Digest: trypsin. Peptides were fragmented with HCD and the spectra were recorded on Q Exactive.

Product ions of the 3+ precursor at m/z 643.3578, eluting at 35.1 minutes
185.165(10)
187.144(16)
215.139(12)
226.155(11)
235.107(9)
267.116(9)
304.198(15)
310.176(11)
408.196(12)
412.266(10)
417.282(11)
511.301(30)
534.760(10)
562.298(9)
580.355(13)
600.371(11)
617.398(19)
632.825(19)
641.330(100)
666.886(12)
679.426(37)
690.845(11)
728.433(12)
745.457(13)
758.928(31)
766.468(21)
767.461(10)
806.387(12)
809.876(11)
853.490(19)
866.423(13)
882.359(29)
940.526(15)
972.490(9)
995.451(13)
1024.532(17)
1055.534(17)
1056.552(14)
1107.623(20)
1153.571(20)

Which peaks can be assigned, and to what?
y2+ 304.198
b4+ 412.266
y3+ 417.282
b6+ 580.355
y5-NH3+ 600.371
y5+ 617.398
b7+ 679.426
b14-H2O++ 690.845
y6-NH3+ 728.433
y6+ 745.457
b9+ 853.490
b10+ 940.526

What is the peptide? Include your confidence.
AALRPAVSSSDQQSLIR(cit)K, probability 90%

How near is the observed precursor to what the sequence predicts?
The expected m/z is 643.3568, making the error +1.5 ppm.

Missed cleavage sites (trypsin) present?
None were missed.

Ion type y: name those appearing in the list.
y2, y3, y5 and y6.

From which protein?
Dyslexia-associated protein KIAA0319-like protein (KIAA0319L, Q8IZA0), residues 168 to 185.